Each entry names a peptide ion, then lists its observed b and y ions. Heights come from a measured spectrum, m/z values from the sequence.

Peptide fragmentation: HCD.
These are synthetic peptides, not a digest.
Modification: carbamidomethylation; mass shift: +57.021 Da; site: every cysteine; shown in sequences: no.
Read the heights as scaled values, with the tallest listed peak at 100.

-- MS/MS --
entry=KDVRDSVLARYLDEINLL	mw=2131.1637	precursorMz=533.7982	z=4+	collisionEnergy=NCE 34
peak|Mass|norm. int.|annotation
1|132.102|42|y1
2|244.129|1|b2
3|245.186|11|y2
4|307.666|1|b5++
5|343.198|1|b3
6|351.182|1|b6++
7|359.229|1|y3
8|400.717|3|b7++
9|435.242|1|b11+++
10|457.259|3|b8++
11|472.937|1|b12+++
12|511.279|14|b13+++
13|554.293|60|b14+++
14|570.828|1|b10++
15|591.988|3|b15+++
16|614.326|1|b5
17|630.002|8|b16+++
18|652.359|1|b11++
19|667.697|2|b17+++
20|708.902|5|b12++
21|766.415|28|b13++
22|800.426|2|b7
23|817.443|5|y14++
24|830.936|100|b14++
25|887.478|32|b15++
26|944.500|36|b16++

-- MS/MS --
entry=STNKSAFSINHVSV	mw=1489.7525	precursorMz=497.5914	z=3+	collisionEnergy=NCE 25
peak|Mass|norm. int.|annotation
1|118.086|32|y1
2|189.087|30|b2
3|205.118|51|y2
4|334.690|15|y6++
5|368.685|3|b7++
6|378.206|11|y7++
7|412.201|11|b8++
8|431.225|8|b4
9|441.246|11|y4
10|451.740|16|y8++
11|518.257|10|b5
12|555.289|76|y5
13|589.294|100|b6
14|594.294|48|b11++
15|643.828|28|b12++
16|651.844|38|y12++
17|668.373|45|y6
18|687.344|55|b13++
19|702.367|14|y13++
20|736.362|40|b7
21|755.405|99|y7
22|823.394|21|b8
23|902.473|10|y8
24|973.510|3|y9
25|1050.521|5|b10
26|1060.542|8|y10

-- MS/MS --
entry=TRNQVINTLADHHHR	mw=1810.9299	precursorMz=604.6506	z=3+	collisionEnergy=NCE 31
peak|Mass|norm. int.|annotation
1|175.119|39|y1
2|225.122|9|y3++
3|250.632|6|b4++
4|293.651|54|y4++
5|300.167|14|b5++
6|312.178|27|y2
7|351.165|7|y5++
8|356.709|8|b6++
9|386.684|10|y6++
10|443.226|10|y7++
11|449.237|34|y3
12|464.254|23|b8++
13|493.749|9|y8++
14|500.258|18|b4
15|550.771|16|y9++
16|586.296|39|y4
17|599.326|100|b5
18|682.357|10|b12++
19|701.323|27|y5
20|712.410|26|b6
21|750.887|13|b13++
22|772.360|81|y6
23|819.416|16|b14++
24|826.453|20|b7
25|885.444|23|y7
26|927.501|28|b8
27|986.492|10|y8
28|1100.534|18|y9
29|1226.649|28|b11

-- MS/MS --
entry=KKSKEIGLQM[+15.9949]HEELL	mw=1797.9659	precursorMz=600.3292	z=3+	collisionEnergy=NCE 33
peak|Mass|norm. int.|annotation
1|129.102|100|b2++
2|132.102|92|y1
3|245.186|40|y2
4|257.197|15|b2
5|301.187|3|b5++
6|344.229|12|b3
7|357.729|14|b6++
8|374.229|2|y3
9|386.240|6|b7++
10|442.782|13|b8++
11|472.324|6|b4
12|506.811|4|b9++
13|543.268|1|y9++
14|580.329|5|b10++
15|640.330|11|y5
16|648.858|15|b11++
17|713.380|17|b12++
18|771.472|4|b7
19|771.895|3|y13++
20|777.901|50|b13++
21|787.365|3|y6
22|834.443|17|b14++
23|835.943|5|y14++
24|884.556|3|b8
25|915.424|2|y7
26|1012.615|2|b9
27|1085.530|3|y9

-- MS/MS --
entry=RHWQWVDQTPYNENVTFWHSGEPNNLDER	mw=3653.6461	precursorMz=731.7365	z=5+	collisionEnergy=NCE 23
peak|Mass|norm. int.|annotation
1|175.119|8|y1
2|294.167|12|b2
3|304.162|46|y2
4|304.656|8|b4++
5|397.696|26|b5++
6|419.188|35|y3
7|429.209|20|y7++
8|447.230|20|b6++
9|480.247|10|b3
10|504.744|14|b7++
11|532.273|11|y4
12|568.773|46|b8++
13|580.934|12|b13+++
14|608.305|26|b4
15|619.297|78|b9++
16|634.287|17|y11++
17|646.315|28|y5
18|667.823|12|b10++
19|727.326|22|y12++
20|749.355|22|b11++
21|760.358|6|y6
22|794.385|14|b5
23|800.861|19|y13++
24|806.376|24|b12++
25|806.696|18|y20+++
26|840.379|12|y21+++
27|842.389|5|b19+++
28|851.384|100|y14++
29|857.411|29|y7
30|870.898|23|b13++
31|871.400|30|b20+++
32|893.453|22|b6
33|900.919|25|y15++
34|927.919|27|b14++
35|957.940|33|y16++
36|977.453|4|b15++
37|986.454|4|y8
38|1008.480|16|b7
39|1022.461|9|y17++
40|1043.475|12|y9
41|1079.483|11|y18++
42|1079.496|11|b26+++
43|1130.507|20|y10
44|1136.538|6|b8
45|1209.541|8|y20++
46|1237.586|21|b9
47|1267.566|8|y11

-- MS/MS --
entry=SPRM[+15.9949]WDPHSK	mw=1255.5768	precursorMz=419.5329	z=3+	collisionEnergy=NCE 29
peak|Mass|norm. int.|annotation
1|147.113|10|y1
2|185.092|3|b2
3|186.106|2|y3++
4|234.145|39|y2
5|234.632|100|y4++
6|244.618|2|b4++
7|337.658|4|b5++
8|341.193|5|b3
9|371.204|27|y3
10|395.171|11|b6++
11|468.257|56|y4
12|488.229|10|b4
13|536.753|3|y8++
14|583.283|3|y5
15|585.280|5|y9++
16|674.308|4|b5
17|789.335|33|b6

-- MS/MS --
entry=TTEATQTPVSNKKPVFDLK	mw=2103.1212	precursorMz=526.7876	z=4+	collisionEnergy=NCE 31
peak|Mass|norm. int.|annotation
1|147.113|11|y1
2|203.103|28|b2
3|260.197|46|y2
4|332.145|4|b3
5|359.710|4|y6++
6|375.224|2|y3
7|403.182|7|b4
8|423.758|1|y7++
9|457.938|19|y12+++
10|487.805|1|y8++
11|491.621|3|y13+++
12|495.263|1|b14+++
13|504.230|6|b5
14|522.292|6|y4
15|544.827|1|y9++
16|567.989|3|y15+++
17|588.343|17|y10++
18|591.668|2|y16+++
19|621.361|1|y5
20|632.289|7|b6
21|634.683|1|y17+++
22|637.877|9|y11++
23|668.365|1|y18+++
24|686.403|100|y12++
25|718.413|18|y6
26|733.336|1|b7
27|736.927|21|y13++
28|800.956|4|y14++
29|846.508|3|y7
30|851.480|5|y15++
31|886.999|3|y16++
32|974.603|1|y8
33|1175.678|2|y10

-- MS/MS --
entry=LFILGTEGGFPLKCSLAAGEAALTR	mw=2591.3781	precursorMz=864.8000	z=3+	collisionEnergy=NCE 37
peak|Mass|norm. int.|annotation
1|175.119|11|y1
2|261.160|100|b2
3|276.167|5|y2
4|374.244|21|b3
5|389.251|4|y3
6|460.288|7|y4
7|531.325|19|y5
8|610.309|1|y12++
9|660.367|6|y6
10|674.356|10|y13++
11|717.389|32|y7
12|730.898|1|y14++
13|779.424|17|y15++
14|788.426|31|y8
15|852.959|4|y16++
16|859.463|36|y9
17|881.469|1|y17++
18|888.483|1|b9
19|909.980|5|y18++
20|938.505|1|b18++
21|972.547|12|y10
22|974.501|3|y19++
23|1025.025|3|y20++
24|1031.537|1|b20++
25|1035.551|1|b10
26|1053.536|13|y21++
27|1059.579|19|y11
28|1102.575|1|b22++
29|1110.078|7|y22++
30|1166.620|3|y23++
31|1219.610|36|y12
32|1347.705|13|y13
33|1460.789|4|y14
34|1557.842|22|y15
35|1704.910|1|y16
36|1761.932|1|y17
37|1818.953|1|y18

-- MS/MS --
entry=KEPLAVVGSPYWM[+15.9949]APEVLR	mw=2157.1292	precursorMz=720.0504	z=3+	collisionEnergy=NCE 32
peak|Mass|norm. int.|annotation
1|175.119|11|y1
2|258.145|6|b2
3|288.203|7|y2
4|307.187|17|y5++
5|319.697|1|b6++
6|342.706|3|y6++
7|355.198|1|b3
8|369.231|4|b7++
9|387.271|10|y3
10|397.742|3|b8++
11|416.223|1|y7++
12|441.258|2|b9++
13|468.282|3|b4
14|489.785|2|b10++
15|509.263|9|y8++
16|516.314|7|y4
17|539.319|10|b5
18|571.316|1|b11++
19|590.795|2|y9++
20|613.367|100|y5
21|638.387|29|b6
22|639.321|26|y10++
23|664.356|3|b12++
24|682.837|2|y11++
25|684.404|85|y6
26|737.456|11|b7
27|737.874|2|b13++
28|773.392|2|b14++
29|794.477|6|b8
30|831.439|49|y7
31|881.509|22|b9
32|886.440|1|b16++
33|978.562|1|b10
34|1017.519|27|y8
35|1141.625|23|b11
36|1180.582|8|y9
37|1277.635|7|y10
38|1327.704|2|b12
39|1421.688|2|y12
40|1520.757|1|y13

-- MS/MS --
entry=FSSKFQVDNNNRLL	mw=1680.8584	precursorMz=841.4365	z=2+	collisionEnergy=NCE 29
peak|Mass|norm. int.|annotation
1|235.108|8|b2
2|245.186|2|y2
3|322.140|3|b3
4|401.287|6|y3
5|450.235|19|b4
6|515.330|9|y4
7|597.303|36|b5
8|629.373|10|y5
9|680.870|31|y11++
10|719.347|18|b12++
11|724.386|42|y12++
12|725.362|16|b6
13|743.416|50|y6
14|767.902|23|y13++
15|775.889|18|b13++
16|824.430|21|b7
17|858.443|74|y7
18|939.457|13|b8
19|957.511|64|y8
20|1053.500|3|b9
21|1085.570|76|y9
22|1167.543|2|b10
23|1232.638|100|y10
24|1360.733|6|y11
25|1447.765|7|y12

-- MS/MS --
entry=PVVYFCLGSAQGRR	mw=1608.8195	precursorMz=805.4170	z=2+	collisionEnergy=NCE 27
peak|Mass|norm. int.|annotation
1|175.119|100|y1
2|197.128|65|b2
3|296.197|57|b3
4|459.260|28|b4
5|657.822|24|y11++
6|707.356|36|y12++
7|756.891|21|y13++
8|1151.574|20|y10
9|1435.715|20|b13

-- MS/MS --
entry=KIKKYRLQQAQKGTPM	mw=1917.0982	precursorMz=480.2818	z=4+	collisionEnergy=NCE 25
peak|Mass|norm. int.|annotation
1|150.058|4|y1
2|242.186|1|b2
3|247.111|28|y2
4|249.692|1|b4++
5|331.171|1|y6++
6|348.159|1|y3
7|353.566|1|b8+++
8|366.689|1|y7++
9|370.281|1|b3
10|396.252|6|b9+++
11|405.180|1|y4
12|419.931|8|b10+++
13|462.617|2|b11+++
14|474.250|1|y12+++
15|505.316|2|b12+++
16|516.949|1|y13+++
17|524.323|2|b13+++
18|529.845|2|b8++
19|533.275|3|y5
20|558.005|100|b14+++
21|559.647|1|y14+++
22|590.356|9|b15+++
23|593.875|5|b9++
24|597.342|2|y15+++
25|629.393|3|b10++
26|661.334|5|y6
27|693.422|6|b11++
28|710.872|1|y12++
29|732.371|2|y7
30|757.470|2|b12++

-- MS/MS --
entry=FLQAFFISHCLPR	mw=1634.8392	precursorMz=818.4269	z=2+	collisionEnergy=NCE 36
peak|Mass|norm. int.|annotation
1|175.119|24|y1
2|261.160|33|b2
3|272.172|32|y2
4|389.218|23|b3
5|460.255|25|b4
6|682.345|36|y5
7|769.377|82|y6
8|882.461|76|y7
9|1029.530|100|y8
10|1176.598|83|y9
11|1247.635|60|y10
12|1375.694|27|y11

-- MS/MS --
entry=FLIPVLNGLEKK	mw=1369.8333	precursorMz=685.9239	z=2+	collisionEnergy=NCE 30
peak|Mass|norm. int.|annotation
1|147.113|5|y1
2|261.160|77|b2
3|275.208|2|y2
4|374.244|7|b3
5|499.306|57|y9++
6|555.848|17|y10++
7|574.356|2|y5
8|688.399|4|y6
9|801.483|11|y7
10|900.551|4|y8
11|997.604|100|y9
12|1110.688|10|y10